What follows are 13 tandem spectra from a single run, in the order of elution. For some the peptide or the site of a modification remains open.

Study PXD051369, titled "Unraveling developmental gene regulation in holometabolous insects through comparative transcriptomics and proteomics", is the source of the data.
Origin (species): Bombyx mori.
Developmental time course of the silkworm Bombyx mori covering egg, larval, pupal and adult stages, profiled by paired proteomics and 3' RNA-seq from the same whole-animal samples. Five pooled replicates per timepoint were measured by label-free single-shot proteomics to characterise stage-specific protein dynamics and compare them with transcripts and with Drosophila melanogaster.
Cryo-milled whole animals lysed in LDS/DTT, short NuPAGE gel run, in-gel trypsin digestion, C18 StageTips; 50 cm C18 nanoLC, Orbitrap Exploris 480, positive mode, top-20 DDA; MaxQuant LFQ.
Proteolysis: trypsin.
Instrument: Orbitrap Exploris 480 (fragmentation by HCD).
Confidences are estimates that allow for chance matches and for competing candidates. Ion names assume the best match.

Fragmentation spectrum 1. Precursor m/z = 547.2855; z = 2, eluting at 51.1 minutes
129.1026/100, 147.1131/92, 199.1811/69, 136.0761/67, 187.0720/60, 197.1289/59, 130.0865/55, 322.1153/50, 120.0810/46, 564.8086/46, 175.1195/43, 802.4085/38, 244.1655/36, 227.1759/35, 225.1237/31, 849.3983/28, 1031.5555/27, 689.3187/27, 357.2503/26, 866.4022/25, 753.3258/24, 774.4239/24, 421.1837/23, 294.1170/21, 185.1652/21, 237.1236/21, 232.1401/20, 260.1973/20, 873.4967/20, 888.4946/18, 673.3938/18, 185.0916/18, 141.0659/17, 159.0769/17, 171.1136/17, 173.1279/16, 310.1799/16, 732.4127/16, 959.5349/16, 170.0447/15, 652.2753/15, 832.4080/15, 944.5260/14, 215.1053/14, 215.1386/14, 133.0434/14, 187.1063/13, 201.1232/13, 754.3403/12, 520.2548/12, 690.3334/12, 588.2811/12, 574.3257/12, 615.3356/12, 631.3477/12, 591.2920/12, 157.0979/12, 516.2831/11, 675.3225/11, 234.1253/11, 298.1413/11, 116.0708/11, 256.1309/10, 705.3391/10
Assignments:
  175.1195 y1 +R
  232.1401 y2 +G
  652.2753 y6
  753.3258 y7 +T
  866.4022 y8 +I
  227.1759 b2 +LI
  689.3187 y7-64
  802.4085 y8-64
  199.1811 a2
Plausible peptides: {"LIITTM(ox)GDGR via the M+1 peak": "50%", "YKLTDYYK": "10%"}

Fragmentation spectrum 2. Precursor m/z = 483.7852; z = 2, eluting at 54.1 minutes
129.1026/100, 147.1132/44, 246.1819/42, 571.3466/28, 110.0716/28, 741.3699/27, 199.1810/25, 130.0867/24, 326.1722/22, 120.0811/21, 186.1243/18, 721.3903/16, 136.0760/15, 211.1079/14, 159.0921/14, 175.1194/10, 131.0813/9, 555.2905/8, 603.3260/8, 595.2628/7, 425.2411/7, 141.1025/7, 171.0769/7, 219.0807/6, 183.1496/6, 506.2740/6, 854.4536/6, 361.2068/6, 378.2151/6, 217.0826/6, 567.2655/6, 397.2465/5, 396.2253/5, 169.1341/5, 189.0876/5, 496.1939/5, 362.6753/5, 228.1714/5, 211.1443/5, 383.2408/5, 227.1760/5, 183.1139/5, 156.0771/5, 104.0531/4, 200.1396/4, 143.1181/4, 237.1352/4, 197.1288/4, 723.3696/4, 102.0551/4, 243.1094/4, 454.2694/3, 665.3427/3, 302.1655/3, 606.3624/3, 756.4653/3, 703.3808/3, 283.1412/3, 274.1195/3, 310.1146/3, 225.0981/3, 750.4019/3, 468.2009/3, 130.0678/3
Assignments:
  147.1132 y1 +K
  246.1819 y2 +V
  361.2068 y3 +D
  571.3466 y5 +PL
  756.4653 y7 +GK
  211.1079 b2 +IN(-nh3)
  396.2253 b4 +GK
  606.3624 b6 +PL
  721.3903 b7 +D
  129.1026 y1-18
  130.0867 y1-17
  228.1714 y2-18
  378.2151 b4-18
  703.3808 b7-18
  183.1139 a2
  283.1412 internal N(-nh3)GK
  326.1722 internal PLD
  425.2411 internal PLDV
  454.2694 internal KPLD
Plausible peptides: {"IN(-nh3)GKPLDVK": "75%"}

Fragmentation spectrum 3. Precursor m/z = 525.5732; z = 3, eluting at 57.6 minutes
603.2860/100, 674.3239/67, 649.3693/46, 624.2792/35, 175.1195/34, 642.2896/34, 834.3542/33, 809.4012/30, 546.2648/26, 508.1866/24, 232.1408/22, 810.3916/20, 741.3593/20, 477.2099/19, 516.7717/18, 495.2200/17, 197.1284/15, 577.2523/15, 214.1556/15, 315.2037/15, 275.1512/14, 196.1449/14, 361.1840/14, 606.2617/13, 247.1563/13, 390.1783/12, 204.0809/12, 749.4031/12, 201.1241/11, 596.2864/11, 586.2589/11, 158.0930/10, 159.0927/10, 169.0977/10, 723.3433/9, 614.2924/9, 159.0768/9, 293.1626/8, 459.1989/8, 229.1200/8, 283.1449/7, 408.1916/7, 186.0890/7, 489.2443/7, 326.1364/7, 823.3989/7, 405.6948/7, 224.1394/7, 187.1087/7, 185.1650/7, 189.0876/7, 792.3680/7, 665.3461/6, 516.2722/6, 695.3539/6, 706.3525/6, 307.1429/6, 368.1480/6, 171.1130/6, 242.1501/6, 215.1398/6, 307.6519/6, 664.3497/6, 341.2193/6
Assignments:
  175.1195 y1 +R
  232.1408 y2 +G
  361.1840 y3 +E
  489.2443 y4 +Q
  546.2648 y5 +G
  603.2860 y6 +G
  674.3239 y7 +A
  834.3542 y8 +C(cam)
  293.1626 b2 +(ac)-LH
  408.1916 b3 +D
  495.2200 b4 +S
  642.2896 b5 +F
  741.3593 b6 +V
  158.0930 y1-17
  586.2589 y6-17
  275.1512 b2-18
  390.1783 b3-18
  477.2099 b4-18
  624.2792 b5-18
  723.3433 b6-18
  614.2924 a5
  186.0890 internal GQ
Plausible peptides: {"(ac)-LHDSFVC(cam)AGGQEGR": "90%"}
Chemical formula: C65H99N21O23S
From protein: Phenoloxidase-activating factor 2 (733001, Q1HPQ5)
Position in protein: 319-332

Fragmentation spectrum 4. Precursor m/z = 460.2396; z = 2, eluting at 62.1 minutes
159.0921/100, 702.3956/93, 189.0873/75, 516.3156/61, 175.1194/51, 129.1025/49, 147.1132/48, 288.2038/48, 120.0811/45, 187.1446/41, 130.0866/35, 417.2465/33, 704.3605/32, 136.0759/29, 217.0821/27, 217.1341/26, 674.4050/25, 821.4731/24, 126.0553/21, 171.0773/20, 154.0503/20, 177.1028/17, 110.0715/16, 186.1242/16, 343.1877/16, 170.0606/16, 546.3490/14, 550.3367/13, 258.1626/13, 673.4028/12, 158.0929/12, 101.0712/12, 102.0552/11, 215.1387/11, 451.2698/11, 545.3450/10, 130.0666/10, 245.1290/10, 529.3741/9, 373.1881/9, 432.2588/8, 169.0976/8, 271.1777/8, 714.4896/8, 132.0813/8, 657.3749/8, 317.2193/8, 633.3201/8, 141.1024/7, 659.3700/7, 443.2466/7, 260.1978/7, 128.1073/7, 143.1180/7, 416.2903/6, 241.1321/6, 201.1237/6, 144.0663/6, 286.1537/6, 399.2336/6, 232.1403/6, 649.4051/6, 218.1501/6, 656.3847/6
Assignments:
  175.1194 y1 +R
  288.2038 y2 +I
  417.2465 y3 +E
  516.3156 y4 +V
  702.3956 y5 +W
  217.0821 b2 +SE
  158.0929 y1-17
  271.1777 y2-17
  399.2336 y3-18
  343.1877 y5-17^2
  189.0873 a2
  258.1626 internal WV-28
  286.1537 internal WV
  102.0552 Imm-E
  159.0921 Imm-W
Plausible peptides: {"SEWVEIR via the M+1 peak": "99%"}
Chemical formula: C41H63N11O13
From protein: Metalloendopeptidase (A0A8R2QTP8)
Position in protein: 698-704

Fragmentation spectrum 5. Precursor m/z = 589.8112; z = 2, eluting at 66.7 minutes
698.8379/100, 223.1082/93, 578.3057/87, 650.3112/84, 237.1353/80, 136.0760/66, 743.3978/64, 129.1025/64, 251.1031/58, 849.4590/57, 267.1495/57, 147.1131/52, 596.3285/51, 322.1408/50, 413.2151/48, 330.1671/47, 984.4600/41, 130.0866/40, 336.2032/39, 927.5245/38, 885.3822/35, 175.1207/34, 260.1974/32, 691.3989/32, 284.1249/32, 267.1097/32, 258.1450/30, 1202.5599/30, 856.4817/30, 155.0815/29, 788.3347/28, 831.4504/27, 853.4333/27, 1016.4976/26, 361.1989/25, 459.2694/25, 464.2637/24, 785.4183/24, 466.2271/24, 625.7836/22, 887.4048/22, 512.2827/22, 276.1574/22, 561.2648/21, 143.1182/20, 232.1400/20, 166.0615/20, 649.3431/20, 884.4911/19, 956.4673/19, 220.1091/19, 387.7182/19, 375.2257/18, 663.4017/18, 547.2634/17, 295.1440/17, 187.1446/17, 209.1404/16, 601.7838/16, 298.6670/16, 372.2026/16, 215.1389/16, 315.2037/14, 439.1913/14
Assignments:
  175.1207 y1 +R
  232.1400 y2 +G
  459.2694 y4 +NL
  596.3285 y5 +H
  298.6670 y5^2
  743.3978 y6 +F
  372.2026 y6^2
  856.4817 y7 +L
  927.5245 y8 +A
  464.2637 y8^2
  251.1031 b2 +SY
  322.1408 b3 +A
  223.1082 a2
  136.0760 Imm-Y
Plausible peptides: {"SYALFHNLGR via the M+1 peak": "99%"}
Chemical formula: C54H80N16O14
From protein: Gamma-butyrobetaine dioxygenase (A0A8R2AH36)
Position in protein: 338-347

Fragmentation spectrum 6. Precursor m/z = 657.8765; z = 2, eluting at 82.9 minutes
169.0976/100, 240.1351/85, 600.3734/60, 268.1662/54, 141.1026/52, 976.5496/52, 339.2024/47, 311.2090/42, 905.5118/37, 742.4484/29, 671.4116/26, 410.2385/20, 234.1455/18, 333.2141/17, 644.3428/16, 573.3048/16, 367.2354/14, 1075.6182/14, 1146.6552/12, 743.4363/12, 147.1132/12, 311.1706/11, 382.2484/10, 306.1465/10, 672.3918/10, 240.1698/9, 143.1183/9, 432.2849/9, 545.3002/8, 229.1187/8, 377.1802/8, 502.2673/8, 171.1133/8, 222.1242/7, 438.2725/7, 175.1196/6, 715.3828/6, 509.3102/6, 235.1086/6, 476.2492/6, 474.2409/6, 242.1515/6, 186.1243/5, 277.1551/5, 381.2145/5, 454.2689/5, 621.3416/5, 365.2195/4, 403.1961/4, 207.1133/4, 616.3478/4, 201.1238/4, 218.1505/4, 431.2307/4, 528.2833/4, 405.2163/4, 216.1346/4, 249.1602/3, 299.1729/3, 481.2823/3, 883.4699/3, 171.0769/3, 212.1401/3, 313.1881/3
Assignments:
  147.1132 y1 +K
  234.1455 y2 +S
  333.2141 y3 +V
  432.2849 y4 +V
  600.3734 y6 +PA
  671.4116 y7 +A
  742.4484 y8 +A
  905.5118 y9 +Y
  976.5496 y10 +A
  1075.6182 y11 +V
  1146.6552 y12 +A
  169.0976 b2 +AP
  240.1351 b3 +A
  339.2024 b4 +V
  410.2385 b5 +A
  573.3048 b6 +Y
  644.3428 b7 +A
  715.3828 b8 +A
  883.4699 b10 +PA
  216.1346 y2-18
  222.1242 b3-18
  141.1026 a2
  212.1401 a3
  311.2090 a4
  382.2484 a5
  616.3478 a7
  143.1183 internal AV-28
  171.1133 internal AV
  207.1133 internal AY-28
  235.1086 internal AY
  242.1515 internal AVA
  268.1662 internal PAV
  306.1465 internal AYA
  311.1706 internal AAPA
  367.2354 internal PAVV
  377.1802 internal AYAA
  403.1961 internal YAAP
  405.2163 internal AVAY
  454.2689 internal PAVVS
  502.2673 internal PAVAY
Plausible peptides: {"APAVAYAAPAVVSK": "99%"}
Chemical formula: C61H99N15O17
Cleavage: one end was not made by the enzyme

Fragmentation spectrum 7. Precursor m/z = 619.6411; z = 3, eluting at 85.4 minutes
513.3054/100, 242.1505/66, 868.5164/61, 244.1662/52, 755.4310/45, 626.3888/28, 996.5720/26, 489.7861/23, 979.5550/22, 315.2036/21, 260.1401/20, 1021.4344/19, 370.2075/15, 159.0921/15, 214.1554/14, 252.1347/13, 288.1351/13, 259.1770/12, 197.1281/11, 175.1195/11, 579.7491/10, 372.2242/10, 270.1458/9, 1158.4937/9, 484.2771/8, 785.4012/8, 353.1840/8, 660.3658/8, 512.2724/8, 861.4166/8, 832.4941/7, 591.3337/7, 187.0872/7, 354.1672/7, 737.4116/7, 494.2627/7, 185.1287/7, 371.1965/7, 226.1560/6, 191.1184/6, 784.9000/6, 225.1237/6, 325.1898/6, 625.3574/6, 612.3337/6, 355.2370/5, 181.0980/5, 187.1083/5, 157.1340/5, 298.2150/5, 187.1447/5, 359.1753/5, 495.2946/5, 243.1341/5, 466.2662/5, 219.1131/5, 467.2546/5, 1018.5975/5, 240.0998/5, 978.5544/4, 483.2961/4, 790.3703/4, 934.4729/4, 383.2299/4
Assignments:
  175.1195 y1 +R
  790.3703 y7
  861.4166 y8 +A
  1021.4344 y9 +C(cam)
  1158.4937 y10 +H
  579.7491 y10^2
  784.9000 y14^2
  288.1351 b2 +TW
  359.1753 b3 +A
  260.1401 a2
  159.0921 Imm-W
  785.4012 y14^2 iso1
Plausible peptides: {"TWALLLHC(cam)AEQTEGAR via the M+1 peak": "80%"}

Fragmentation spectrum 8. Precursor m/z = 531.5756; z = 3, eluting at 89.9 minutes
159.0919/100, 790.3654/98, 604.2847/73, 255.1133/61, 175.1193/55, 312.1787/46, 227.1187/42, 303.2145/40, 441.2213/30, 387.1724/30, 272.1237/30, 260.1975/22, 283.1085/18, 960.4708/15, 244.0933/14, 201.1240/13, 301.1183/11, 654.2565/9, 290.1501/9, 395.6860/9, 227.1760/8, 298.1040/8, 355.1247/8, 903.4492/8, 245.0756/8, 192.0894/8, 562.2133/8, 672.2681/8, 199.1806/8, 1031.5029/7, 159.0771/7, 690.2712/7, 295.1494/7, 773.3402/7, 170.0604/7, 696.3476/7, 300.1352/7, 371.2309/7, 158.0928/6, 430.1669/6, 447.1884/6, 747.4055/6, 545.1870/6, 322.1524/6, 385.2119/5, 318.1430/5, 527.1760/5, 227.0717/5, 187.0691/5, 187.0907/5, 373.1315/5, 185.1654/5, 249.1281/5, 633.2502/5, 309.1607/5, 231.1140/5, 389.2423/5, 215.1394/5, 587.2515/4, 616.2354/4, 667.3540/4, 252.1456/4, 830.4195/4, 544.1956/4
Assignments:
  175.1193 y1 +R
  312.1787 y2 +H
  441.2213 y3 +E
  604.2847 y4 +Y
  790.3654 y5 +W
  395.6860 y5^2
  903.4492 y6 +I
  960.4708 y7 +G
  1031.5029 y8 +A
  318.1430 b2 +(ac)-QF
  447.1884 b3 +E
  562.2133 b4 +D
  633.2502 b5 +A
  690.2712 b6 +G
  158.0928 y1-17
  295.1494 y2-17
  773.3402 y5-17
  387.1724 y5-17^2
  300.1352 b2-18
  301.1183 b2-17
  545.1870 b4-17
  672.2681 b6-18
  290.1501 a2
  244.0933 internal DAG
  245.0756 internal ED
  159.0919 Imm-W
Plausible peptides: {"(ac)-QFEDAGIWYEHR": "75%"}

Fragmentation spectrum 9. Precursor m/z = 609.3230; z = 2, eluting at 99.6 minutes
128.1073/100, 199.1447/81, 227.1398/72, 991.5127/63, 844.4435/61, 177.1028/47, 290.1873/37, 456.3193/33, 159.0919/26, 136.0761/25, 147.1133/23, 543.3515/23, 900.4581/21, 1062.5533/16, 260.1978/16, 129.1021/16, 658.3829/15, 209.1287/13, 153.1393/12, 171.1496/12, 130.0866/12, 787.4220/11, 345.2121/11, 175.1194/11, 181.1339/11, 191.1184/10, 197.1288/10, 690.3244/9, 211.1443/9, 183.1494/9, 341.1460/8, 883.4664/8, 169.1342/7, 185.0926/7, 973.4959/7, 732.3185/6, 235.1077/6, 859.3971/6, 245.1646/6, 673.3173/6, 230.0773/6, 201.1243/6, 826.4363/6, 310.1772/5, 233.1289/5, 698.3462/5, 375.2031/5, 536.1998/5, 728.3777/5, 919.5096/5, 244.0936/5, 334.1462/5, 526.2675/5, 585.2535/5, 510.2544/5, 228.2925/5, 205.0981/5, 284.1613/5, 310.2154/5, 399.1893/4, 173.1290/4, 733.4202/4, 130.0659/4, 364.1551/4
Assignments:
  147.1133 y1 +K
  260.1978 y2 +I
  456.3193 y4 +PV
  543.3515 y5 +S
  658.3829 y6 +D
  787.4220 y7 +E
  844.4435 y8 +G
  991.5127 y9 +F
  1062.5533 y10 +A
  227.1398 b2 +(ac)-LA
  129.1021 y1-18
  130.0866 y1-17
  826.4363 y8-18
  973.4959 y9-18
  209.1287 b2-18
  128.1073 a1
  199.1447 a2
  169.1342 internal PV-28
  177.1028 internal FG-28
  185.0926 internal SP
  197.1288 internal PV
  205.0981 internal FG
  284.1613 internal SPV
  310.2154 internal PVI
  399.1893 internal DSPV
Plausible peptides: {"(ac)-LAFGEDSPVIK": "80%"}

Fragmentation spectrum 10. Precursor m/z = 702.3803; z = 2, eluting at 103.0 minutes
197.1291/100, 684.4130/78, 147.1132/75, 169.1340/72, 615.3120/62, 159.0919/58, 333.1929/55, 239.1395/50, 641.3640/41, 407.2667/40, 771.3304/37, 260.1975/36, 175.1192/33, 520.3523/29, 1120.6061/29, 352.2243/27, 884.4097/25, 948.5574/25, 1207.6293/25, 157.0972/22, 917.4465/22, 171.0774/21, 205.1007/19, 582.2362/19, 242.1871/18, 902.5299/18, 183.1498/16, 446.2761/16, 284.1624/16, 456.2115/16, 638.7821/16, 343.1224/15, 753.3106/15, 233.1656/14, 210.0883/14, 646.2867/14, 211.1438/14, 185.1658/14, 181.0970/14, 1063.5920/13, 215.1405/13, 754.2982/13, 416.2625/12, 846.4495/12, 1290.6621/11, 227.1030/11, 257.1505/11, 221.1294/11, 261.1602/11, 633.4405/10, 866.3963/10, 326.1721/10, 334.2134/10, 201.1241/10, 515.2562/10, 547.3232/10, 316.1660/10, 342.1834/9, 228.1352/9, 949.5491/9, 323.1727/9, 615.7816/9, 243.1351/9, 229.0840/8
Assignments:
  147.1132 y1 +K
  260.1975 y2 +L
  407.2667 y3 +F
  520.3523 y4 +L
  633.4405 y5 +L
  948.5574 y8 +SNN
  1063.5920 y9 +D
  1120.6061 y10 +G
  1207.6293 y11 +S
  197.1291 b2 +(+26)-IG
  284.1624 b3 +S
  456.2115 b5 +GD
  771.3304 b8 +SNN
  884.4097 b9 +L
  242.1871 y2-18
  323.1727 b4-18
  753.3106 b8-18
  754.2982 b8-17
  866.3963 b9-18
  169.1340 a2
Plausible peptides: {"(+26)-IGSGDSNNLLFLK": "85%"}
From protein: PseI/NeuA/B-like domain-containing protein (101744099, A0A8R2AUF9)
Position in protein: 131-143

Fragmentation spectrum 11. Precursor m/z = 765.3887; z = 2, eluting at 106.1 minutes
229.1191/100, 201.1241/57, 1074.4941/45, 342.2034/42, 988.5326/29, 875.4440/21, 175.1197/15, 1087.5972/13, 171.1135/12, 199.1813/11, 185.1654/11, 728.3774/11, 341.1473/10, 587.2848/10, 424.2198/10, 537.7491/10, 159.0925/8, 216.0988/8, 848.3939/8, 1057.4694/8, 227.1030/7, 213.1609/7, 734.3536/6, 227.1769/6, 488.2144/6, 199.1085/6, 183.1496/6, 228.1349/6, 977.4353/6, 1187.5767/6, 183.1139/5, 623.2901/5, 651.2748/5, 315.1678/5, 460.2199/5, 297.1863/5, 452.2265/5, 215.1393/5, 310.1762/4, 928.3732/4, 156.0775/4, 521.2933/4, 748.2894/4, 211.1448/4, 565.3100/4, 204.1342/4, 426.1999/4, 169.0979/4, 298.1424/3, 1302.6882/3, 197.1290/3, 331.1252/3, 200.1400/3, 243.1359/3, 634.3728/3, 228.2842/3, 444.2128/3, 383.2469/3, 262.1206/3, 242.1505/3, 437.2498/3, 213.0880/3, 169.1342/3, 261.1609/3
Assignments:
  310.1762 y2 +YK
  424.2198 y3 +N
  587.2848 y4 +Y
  734.3536 y5 +F
  848.3939 y6 +N
  977.4353 y7 +E
  1074.4941 y8 +P
  537.7491 y8^2
  1187.5767 y9 +L
  229.1191 b2 +DL
  342.2034 b3 +L
  1057.4694 y8-17
  201.1241 a2
  183.1496 internal LP-28
  199.1085 internal PE-28
  199.1813 internal LL-28
  211.1448 internal LP
  227.1030 internal PE
  227.1769 internal LL
  262.1206 internal NF
  341.1473 internal PEN
  488.2144 internal PENF
  651.2748 internal PENFY
Plausible peptides: {"DLLLPENFYNYK via the M+1 peak": "99%"}
Chemical formula: C73H105N15O21
From protein: E3 SUMO-protein ligase RanBP2 (A0A8R2M252)
Position in protein: 2122-2133

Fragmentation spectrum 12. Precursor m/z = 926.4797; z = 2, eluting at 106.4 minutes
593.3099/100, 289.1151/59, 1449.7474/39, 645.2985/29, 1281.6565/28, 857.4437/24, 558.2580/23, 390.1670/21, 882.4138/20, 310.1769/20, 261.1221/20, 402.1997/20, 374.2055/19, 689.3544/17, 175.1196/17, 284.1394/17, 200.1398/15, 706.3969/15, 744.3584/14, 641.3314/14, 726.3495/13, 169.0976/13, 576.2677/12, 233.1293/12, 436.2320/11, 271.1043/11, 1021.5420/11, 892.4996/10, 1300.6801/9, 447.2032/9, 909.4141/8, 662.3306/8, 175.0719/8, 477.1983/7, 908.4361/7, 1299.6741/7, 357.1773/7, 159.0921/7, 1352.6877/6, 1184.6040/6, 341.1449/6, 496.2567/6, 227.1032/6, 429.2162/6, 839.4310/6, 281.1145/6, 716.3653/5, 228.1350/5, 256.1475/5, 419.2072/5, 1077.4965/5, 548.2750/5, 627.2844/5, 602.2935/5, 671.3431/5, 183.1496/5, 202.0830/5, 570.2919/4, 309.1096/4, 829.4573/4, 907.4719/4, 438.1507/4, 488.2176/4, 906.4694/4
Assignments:
  310.1769 y2 +YK
  496.2567 y3 +W
  593.3099 y4 +P
  706.3969 y5 +I
  892.4996 y7 +SV
  1021.5420 y8 +E
  1184.6040 y9 +Y
  1281.6565 y10 +P
  641.3314 y10^2
  1352.6877 y11 +A
  1449.7474 y12 +P
  175.0719 b2 +SS
  289.1151 b3 +N
  402.1997 b4 +L
  570.2919 b6 +PA
  716.3653 y12-18^2
  271.1043 b3-18
  261.1221 a3
  374.2055 a4
  169.0976 internal PA
  200.1398 internal NL-28
  202.0830 internal SN
  228.1350 internal NL
  256.1475 internal PW-28
  284.1394 internal PW
  390.1670 internal PYE
  429.2162 internal PAPY
  447.2032 internal PWY
  477.1983 internal PYES
  558.2580 internal PAPYE
  576.2677 internal PYESV
  689.3544 internal PYESVI
  159.0921 Imm-W
Plausible peptides: {"SSNLPAPYESVIPWYK via the M+1 peak": "90%"}
Chemical formula: C88H127N19O25
From protein: Gamma-butyrobetaine dioxygenase (A0A8R2AH36)
Position in protein: 322-337

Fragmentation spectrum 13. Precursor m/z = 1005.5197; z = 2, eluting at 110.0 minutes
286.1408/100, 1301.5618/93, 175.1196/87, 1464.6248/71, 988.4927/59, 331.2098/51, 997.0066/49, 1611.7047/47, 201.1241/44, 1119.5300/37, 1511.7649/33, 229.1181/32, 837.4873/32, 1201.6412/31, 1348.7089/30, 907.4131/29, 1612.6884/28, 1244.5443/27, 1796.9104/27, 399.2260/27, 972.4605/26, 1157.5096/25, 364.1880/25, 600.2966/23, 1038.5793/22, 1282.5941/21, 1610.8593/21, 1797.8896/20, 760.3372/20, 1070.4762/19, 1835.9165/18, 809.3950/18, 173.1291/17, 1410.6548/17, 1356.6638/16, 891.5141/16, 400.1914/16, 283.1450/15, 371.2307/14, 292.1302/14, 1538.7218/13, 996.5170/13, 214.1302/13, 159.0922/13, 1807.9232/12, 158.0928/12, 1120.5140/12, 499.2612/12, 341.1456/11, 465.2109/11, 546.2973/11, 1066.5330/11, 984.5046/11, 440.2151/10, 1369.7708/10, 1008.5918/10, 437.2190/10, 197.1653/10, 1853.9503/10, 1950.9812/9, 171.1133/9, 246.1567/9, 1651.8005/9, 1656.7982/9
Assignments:
  175.1196 y1 +R
  246.1567 y2 +A
  891.5141 y7
  1038.5793 y8 +F
  1201.6412 y9 +Y
  1348.7089 y10 +F
  1511.7649 y11 +Y
  1610.8593 y12 +V
  1796.9104 y14 +GE
  214.1302 b1 +(cam)-R
  400.1914 b3 +GE
  499.2612 b4 +V
  809.3950 b6 +YF
  972.4605 b7 +Y
  1119.5300 b8 +F
  1282.5941 b9 +Y
  1410.6548 b10 +Q
  1538.7218 b11 +Q
  1651.8005 b12 +L
  1835.9165 b14 +LA
  158.0928 y1-17
  1807.9232 a14
  996.5170 p-18^2
  997.0066 p-17^2
  286.1408 internal GEV
Plausible peptides: {"(cam)-RGEVYFYFYQQLLAR": "55%"}